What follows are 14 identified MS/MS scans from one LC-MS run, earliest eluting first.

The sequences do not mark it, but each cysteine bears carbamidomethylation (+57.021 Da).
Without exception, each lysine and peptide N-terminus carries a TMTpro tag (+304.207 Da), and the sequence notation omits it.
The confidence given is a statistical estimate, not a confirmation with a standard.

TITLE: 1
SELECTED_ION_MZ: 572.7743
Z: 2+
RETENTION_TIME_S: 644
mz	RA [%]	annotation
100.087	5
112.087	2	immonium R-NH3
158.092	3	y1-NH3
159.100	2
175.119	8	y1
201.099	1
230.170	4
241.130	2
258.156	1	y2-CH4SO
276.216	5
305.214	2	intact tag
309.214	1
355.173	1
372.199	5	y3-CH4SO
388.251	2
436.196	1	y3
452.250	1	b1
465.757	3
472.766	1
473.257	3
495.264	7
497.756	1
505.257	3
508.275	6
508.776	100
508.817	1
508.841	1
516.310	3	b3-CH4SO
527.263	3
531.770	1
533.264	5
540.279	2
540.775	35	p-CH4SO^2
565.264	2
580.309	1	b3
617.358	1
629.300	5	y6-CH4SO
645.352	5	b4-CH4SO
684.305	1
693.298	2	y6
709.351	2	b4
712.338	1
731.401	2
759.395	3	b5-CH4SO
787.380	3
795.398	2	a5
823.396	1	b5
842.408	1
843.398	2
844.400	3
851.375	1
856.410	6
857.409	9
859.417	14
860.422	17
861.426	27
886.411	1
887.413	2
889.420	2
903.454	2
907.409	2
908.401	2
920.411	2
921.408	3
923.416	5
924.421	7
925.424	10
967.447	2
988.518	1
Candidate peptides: {"M[+15.9949]GAENM[+15.9949]R": "probable, 90%"}
PTMs: oxidation on M1 and oxidation on M6
Theoretical neutral mass: 1143.5337 Da
Bond coverage: 5 of 6

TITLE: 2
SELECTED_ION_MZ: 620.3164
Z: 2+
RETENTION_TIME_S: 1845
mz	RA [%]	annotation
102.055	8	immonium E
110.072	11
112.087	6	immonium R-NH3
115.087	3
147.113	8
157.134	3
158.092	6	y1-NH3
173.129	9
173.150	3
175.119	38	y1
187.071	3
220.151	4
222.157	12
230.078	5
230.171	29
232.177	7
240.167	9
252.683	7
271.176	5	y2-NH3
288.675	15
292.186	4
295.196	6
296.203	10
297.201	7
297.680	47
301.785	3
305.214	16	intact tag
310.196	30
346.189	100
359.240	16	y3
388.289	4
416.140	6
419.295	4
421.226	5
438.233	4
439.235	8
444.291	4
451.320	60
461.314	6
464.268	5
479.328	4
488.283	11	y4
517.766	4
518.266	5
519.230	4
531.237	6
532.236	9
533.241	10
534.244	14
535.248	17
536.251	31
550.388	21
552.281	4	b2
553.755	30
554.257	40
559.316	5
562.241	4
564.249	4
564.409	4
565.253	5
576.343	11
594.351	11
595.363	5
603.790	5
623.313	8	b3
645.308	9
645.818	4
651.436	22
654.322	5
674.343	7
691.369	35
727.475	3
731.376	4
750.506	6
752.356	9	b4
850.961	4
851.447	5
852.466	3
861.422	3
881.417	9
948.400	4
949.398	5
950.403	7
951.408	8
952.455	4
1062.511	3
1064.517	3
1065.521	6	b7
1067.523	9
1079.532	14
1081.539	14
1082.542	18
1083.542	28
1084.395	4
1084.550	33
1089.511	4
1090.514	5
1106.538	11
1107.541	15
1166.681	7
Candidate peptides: {"SCAEEALR": "probable, 90%"}
PTMs: only the fixed ones
Theoretical neutral mass: 1238.6250 Da
Bond coverage: 5 of 7

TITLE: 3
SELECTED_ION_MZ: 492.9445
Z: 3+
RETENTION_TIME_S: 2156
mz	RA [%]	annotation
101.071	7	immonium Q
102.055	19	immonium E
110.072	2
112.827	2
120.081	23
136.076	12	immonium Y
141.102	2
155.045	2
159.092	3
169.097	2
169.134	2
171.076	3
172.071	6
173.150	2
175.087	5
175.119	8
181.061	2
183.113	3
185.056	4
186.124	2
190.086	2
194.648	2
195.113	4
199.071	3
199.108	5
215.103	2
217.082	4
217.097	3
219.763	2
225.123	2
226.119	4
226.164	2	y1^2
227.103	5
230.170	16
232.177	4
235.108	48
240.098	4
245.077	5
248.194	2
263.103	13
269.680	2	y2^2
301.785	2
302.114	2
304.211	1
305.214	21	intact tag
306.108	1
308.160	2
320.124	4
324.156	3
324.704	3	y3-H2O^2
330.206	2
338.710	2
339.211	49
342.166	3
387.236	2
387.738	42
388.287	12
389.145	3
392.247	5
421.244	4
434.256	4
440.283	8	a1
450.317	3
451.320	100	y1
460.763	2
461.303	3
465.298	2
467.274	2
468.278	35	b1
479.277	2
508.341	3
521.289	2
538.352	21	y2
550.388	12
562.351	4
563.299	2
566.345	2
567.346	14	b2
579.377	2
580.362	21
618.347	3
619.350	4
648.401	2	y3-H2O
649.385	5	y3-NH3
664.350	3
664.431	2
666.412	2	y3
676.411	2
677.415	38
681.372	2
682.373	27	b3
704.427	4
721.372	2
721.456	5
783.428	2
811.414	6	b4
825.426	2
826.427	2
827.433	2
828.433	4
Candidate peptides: {"YVDEQSK": "probable, 90%"}
PTMs: only the fixed ones
Theoretical neutral mass: 1475.8117 Da
Bond coverage: 6 of 6

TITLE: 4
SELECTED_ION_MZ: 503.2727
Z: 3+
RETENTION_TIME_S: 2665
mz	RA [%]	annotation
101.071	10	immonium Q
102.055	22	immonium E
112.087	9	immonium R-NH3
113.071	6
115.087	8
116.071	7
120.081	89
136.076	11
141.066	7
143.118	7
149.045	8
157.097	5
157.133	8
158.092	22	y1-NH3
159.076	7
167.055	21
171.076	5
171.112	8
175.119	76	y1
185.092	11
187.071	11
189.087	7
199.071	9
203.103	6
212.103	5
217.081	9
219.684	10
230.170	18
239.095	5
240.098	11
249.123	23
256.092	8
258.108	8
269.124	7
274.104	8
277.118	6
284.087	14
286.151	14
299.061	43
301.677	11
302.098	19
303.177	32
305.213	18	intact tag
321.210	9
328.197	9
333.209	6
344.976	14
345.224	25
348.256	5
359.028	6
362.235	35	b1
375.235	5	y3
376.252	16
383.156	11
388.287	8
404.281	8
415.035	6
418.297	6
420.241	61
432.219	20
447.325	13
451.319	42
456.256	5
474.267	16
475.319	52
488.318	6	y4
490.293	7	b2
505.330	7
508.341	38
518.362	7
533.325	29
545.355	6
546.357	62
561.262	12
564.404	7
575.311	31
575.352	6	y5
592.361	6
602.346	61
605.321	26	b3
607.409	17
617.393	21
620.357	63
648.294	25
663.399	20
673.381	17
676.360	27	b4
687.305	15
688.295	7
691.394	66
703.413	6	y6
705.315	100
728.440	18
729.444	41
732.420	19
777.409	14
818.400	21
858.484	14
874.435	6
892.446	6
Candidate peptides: {"GQDAEQSLLSR": "probable, 90%"}
PTMs: only the fixed ones
Theoretical neutral mass: 1506.7963 Da
Bond coverage: 9 of 10

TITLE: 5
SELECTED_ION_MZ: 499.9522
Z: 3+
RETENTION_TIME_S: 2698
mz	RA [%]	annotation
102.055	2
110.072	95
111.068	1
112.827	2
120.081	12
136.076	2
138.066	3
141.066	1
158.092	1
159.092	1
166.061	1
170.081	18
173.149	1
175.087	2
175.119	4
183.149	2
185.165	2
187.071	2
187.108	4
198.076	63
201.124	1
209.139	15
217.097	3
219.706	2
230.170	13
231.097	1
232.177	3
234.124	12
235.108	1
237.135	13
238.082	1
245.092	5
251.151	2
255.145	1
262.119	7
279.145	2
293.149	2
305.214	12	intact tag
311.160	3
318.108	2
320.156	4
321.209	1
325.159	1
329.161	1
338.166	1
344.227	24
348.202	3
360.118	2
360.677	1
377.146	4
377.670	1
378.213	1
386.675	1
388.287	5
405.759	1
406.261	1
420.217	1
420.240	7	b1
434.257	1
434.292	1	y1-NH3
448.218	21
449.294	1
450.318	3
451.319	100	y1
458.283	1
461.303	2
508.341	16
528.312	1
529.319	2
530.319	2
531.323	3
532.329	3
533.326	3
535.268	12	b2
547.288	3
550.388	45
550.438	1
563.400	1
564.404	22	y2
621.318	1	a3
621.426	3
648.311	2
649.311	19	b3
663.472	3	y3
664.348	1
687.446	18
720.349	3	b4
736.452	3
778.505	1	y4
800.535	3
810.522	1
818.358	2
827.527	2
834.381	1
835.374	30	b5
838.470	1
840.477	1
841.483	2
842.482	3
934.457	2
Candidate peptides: {"DDNADVLK": "confident, 99%"}
PTMs: only the fixed ones
Theoretical neutral mass: 1496.8332 Da
Bond coverage: 7 of 7

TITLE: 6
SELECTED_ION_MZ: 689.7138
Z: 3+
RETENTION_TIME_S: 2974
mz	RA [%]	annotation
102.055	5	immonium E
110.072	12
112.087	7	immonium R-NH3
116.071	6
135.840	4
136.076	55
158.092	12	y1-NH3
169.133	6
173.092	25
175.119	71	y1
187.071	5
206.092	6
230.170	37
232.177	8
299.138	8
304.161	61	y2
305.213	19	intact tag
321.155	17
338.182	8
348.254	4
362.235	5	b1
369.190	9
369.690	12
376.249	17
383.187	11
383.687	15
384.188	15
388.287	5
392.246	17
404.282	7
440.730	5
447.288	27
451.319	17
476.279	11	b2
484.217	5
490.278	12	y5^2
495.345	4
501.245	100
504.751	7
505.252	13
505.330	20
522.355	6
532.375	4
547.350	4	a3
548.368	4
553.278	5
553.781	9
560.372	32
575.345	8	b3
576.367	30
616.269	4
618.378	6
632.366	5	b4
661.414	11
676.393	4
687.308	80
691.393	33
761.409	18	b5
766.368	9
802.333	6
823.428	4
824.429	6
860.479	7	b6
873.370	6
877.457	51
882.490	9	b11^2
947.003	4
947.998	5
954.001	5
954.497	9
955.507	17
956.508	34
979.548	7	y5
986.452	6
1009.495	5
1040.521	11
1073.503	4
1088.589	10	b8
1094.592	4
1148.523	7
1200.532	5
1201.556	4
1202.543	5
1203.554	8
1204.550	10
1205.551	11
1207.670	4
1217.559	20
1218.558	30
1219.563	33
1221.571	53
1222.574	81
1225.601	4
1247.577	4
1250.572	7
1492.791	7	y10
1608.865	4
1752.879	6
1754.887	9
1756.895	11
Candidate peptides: {"GNVGEVLDQKDER": "confident, 99%"}
PTMs: only the fixed ones
Theoretical neutral mass: 2066.1253 Da
Bond coverage: 9 of 12
From protein: ABC transporter E family member 2 (ABCE2, Q8LPJ4)
Likely also present: SLADADYYR, charge 2, m/z 689.35; its peaks: 338.182: y2 | 501.245: y3 | 505.330: b2 | 576.367: b3 | 616.269: y4 | 687.308: y5 | 691.393: b4 | 802.333: y6 | 873.370: y7 | 877.457: b6 | 986.452: y8 | 1040.521: b7

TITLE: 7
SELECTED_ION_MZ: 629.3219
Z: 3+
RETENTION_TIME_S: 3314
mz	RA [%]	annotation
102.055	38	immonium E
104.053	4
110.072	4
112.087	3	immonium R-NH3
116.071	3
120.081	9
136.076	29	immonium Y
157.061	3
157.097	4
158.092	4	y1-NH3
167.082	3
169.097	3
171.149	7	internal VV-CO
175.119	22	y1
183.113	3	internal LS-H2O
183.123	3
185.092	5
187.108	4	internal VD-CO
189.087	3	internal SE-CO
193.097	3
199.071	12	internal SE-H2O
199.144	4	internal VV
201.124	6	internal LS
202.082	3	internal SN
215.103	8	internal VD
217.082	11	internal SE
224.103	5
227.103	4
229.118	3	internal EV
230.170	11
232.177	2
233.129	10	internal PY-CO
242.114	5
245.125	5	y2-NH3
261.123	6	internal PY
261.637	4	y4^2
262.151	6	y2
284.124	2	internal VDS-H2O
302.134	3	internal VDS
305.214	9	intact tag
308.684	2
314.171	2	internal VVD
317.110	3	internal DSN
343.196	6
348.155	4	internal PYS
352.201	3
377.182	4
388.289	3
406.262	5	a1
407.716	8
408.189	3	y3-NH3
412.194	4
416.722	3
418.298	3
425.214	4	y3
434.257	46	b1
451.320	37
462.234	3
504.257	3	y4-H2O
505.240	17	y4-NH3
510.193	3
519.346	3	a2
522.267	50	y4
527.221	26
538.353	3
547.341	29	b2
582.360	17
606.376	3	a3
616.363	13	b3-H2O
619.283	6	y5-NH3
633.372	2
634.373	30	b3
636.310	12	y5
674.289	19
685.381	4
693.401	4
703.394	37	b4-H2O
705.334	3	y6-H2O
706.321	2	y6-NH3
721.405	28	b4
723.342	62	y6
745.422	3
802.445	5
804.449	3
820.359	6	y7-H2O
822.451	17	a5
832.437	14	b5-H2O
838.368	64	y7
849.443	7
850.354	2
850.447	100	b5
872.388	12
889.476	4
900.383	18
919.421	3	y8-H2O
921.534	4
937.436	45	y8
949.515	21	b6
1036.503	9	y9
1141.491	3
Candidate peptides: {"ELSSEVVDSNPYSR": "confident, 99%"}
PTMs: only the fixed ones
Theoretical neutral mass: 1884.9390 Da
Bond coverage: 13 of 13

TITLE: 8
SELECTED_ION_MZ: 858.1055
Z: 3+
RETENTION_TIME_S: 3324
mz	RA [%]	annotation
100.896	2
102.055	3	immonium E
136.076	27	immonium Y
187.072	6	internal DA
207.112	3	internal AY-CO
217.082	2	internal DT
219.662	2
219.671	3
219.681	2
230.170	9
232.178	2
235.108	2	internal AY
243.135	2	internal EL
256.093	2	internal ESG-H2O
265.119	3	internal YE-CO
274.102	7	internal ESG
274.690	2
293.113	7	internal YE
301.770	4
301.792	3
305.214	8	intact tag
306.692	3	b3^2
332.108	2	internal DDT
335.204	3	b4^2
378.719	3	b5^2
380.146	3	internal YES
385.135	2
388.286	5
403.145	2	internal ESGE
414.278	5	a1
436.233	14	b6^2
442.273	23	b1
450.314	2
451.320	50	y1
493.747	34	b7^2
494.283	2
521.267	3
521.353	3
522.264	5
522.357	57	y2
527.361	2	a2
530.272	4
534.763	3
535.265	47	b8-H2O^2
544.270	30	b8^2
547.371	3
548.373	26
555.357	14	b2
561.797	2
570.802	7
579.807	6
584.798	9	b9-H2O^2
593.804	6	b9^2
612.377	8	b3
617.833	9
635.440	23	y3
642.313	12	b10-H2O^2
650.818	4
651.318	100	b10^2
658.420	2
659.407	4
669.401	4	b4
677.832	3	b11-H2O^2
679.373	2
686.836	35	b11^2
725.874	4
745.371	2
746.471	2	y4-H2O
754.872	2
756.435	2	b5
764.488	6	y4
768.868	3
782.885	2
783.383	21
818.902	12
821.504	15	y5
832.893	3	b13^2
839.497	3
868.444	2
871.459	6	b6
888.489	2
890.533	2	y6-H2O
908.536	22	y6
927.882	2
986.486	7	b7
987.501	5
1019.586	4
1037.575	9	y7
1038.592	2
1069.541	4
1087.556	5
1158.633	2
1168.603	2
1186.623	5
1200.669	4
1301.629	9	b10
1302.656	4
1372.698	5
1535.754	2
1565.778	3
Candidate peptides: {"HLGGSDDTVDAYESGELAK": "confident, 99%"}
PTMs: only the fixed ones
Theoretical neutral mass: 2571.2950 Da
Bond coverage: 18 of 18

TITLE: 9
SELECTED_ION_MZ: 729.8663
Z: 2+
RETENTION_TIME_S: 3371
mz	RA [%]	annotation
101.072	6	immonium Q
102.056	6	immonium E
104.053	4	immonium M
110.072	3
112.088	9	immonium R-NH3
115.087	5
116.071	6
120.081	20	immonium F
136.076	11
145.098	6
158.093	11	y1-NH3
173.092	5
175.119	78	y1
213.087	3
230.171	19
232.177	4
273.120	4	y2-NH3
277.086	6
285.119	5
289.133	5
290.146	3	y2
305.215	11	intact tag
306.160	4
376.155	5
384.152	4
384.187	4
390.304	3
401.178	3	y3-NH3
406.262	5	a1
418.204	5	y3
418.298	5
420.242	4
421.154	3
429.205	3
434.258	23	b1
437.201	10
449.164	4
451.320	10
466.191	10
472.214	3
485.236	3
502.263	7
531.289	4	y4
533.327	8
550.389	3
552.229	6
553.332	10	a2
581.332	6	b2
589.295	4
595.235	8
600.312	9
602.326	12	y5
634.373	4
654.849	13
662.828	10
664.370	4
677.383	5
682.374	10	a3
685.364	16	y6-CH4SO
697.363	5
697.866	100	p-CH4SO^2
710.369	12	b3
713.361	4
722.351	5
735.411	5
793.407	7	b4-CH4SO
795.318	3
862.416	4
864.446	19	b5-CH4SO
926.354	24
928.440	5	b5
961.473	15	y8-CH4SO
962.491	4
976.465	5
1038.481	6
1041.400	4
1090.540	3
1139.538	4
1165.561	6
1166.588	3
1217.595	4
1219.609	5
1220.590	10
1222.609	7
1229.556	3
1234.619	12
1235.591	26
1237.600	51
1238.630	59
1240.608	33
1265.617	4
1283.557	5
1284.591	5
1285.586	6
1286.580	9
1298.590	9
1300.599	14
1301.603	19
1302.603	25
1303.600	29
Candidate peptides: {"EFEM[+15.9949]ALQDR": "confident, 99%"}
PTMs: oxidation on M4
Theoretical neutral mass: 1457.7145 Da
Bond coverage: 8 of 8

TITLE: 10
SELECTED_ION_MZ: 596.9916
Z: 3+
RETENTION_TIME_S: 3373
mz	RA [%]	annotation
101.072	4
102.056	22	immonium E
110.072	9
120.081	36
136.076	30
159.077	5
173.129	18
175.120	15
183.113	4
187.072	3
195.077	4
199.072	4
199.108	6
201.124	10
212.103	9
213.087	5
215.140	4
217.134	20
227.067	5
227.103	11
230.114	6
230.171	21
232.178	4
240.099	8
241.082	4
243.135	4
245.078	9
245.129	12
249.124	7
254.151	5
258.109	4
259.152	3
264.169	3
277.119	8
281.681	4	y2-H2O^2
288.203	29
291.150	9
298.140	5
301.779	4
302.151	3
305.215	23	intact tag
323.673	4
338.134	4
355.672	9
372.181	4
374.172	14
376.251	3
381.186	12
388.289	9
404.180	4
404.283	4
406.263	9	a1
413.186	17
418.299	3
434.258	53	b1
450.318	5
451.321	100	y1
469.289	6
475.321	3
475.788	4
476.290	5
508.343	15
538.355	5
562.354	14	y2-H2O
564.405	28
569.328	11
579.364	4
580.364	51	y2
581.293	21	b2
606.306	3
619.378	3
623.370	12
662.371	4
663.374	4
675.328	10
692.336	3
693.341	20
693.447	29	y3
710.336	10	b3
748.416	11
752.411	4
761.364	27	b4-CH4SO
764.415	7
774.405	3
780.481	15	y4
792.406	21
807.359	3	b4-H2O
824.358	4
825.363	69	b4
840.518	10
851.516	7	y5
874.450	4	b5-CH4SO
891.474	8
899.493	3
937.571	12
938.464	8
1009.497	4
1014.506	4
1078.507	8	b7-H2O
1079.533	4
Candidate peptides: {"EM[+15.9949]EDIASLEK": "confident, 99%"}
PTMs: oxidation on M2
Theoretical neutral mass: 1787.9472 Da
Bond coverage: 9 of 9

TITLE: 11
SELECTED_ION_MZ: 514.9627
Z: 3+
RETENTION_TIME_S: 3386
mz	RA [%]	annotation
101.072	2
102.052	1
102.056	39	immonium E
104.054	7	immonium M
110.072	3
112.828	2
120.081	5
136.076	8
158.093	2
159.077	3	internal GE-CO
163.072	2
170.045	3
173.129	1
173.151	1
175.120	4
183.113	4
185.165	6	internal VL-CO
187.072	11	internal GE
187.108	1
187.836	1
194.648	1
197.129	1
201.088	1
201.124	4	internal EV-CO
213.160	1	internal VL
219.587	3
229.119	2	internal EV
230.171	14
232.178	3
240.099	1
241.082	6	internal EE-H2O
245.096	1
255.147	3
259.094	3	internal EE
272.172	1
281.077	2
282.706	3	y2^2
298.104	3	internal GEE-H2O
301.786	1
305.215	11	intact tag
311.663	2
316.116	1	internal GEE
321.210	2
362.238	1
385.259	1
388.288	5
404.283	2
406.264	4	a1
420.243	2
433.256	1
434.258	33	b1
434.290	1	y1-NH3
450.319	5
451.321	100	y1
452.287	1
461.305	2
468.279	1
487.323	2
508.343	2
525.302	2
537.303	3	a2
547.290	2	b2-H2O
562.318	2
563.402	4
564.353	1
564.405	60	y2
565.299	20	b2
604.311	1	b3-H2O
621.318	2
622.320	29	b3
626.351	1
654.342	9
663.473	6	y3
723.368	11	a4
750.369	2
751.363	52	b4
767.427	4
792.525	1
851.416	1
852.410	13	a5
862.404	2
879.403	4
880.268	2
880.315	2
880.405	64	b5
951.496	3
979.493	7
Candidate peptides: {"EMGEEVLK": "confident, 99%"}
PTMs: only the fixed ones
Theoretical neutral mass: 1541.8620 Da
Bond coverage: 7 of 7

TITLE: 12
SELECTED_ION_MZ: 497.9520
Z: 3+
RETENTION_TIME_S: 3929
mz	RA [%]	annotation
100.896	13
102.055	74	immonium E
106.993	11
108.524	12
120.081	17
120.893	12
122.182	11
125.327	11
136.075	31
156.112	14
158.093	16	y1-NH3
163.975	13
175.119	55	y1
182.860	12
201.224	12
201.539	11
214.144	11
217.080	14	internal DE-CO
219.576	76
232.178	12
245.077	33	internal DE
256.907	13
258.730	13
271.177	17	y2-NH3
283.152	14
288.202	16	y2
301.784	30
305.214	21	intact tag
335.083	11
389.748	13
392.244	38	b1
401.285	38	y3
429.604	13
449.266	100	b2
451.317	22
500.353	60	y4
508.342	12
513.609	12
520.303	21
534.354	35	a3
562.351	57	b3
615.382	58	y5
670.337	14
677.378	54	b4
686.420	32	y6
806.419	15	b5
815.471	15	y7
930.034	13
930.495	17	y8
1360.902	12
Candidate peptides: {"SGIDEADVLIR": "confident, 99%"}
PTMs: only the fixed ones
Theoretical neutral mass: 1490.8265 Da
Bond coverage: 10 of 10
From protein: Vesicle transport v-SNARE 12 (VTI12, Q9SEL5)

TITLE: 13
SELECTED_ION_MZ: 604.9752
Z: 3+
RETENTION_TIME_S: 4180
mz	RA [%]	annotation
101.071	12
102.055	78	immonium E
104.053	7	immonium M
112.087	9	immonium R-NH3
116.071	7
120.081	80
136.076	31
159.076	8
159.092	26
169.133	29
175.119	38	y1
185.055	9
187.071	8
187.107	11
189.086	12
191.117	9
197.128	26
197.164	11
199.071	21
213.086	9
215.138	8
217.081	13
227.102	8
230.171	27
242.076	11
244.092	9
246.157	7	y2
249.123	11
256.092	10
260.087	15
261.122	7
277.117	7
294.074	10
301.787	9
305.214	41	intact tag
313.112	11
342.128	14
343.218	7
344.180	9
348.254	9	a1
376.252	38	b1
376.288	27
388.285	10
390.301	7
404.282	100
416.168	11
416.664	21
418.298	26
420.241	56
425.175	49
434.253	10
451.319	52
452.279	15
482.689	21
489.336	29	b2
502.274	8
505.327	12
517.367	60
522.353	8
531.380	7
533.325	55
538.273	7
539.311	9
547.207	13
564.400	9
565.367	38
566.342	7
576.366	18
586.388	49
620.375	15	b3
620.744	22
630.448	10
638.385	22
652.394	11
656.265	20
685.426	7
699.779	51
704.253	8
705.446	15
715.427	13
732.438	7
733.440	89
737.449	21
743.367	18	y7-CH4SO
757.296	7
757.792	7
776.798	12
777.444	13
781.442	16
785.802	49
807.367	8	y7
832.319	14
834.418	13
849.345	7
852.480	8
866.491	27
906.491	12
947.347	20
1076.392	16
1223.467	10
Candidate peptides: {"AIMEGSLGM[+15.9949]DLEAR": "probable, 90%"}
PTMs: oxidation on M9
Theoretical neutral mass: 1811.9082 Da
Bond coverage: 6 of 13

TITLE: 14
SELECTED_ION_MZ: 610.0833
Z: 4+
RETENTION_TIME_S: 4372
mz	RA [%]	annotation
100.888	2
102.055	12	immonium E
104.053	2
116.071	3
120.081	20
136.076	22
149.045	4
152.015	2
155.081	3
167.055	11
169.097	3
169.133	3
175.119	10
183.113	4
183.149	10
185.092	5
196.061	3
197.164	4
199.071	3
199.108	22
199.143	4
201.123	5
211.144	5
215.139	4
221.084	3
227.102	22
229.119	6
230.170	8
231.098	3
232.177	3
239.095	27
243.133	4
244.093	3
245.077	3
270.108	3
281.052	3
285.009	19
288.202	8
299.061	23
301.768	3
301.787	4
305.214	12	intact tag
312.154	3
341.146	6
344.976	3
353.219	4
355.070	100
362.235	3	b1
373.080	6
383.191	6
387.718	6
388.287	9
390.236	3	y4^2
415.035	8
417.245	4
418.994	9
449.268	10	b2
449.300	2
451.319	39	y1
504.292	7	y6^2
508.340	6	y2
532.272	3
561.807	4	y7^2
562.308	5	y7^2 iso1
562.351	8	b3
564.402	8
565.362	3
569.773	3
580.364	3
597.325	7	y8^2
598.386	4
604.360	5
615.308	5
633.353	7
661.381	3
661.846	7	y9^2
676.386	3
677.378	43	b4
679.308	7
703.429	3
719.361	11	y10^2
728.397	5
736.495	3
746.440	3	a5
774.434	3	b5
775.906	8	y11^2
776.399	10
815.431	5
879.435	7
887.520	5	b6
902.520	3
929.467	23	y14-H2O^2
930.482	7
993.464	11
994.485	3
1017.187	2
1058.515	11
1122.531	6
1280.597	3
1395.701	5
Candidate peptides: {"GSIDPLLDEADIDRDGK": "confident, 99%"}
PTMs: only the fixed ones
Theoretical neutral mass: 2436.2993 Da
Bond coverage: 14 of 16

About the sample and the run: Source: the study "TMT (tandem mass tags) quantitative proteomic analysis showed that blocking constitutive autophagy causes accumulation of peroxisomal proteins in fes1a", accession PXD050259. The sample analysed here came from Arabidopsis thaliana. The study asks how autophagy contributes to acquired thermotolerance in Arabidopsis lacking the HSP70 co-chaperone FES1a. atg7 and atg7 fes1a seedlings were heat-acclimated, exposed to lethal heat stress and allowed to recover for 24 h, with unstressed seedlings as controls, in three biological replicates. Proteomes were compared by TMT quantitative proteomics. Recorded for this sample: material: seedlings; medium: MS solid medium. Protein digestion was performed with trypsin. Spectra were recorded on Q Exactive HF using HCD fragmentation.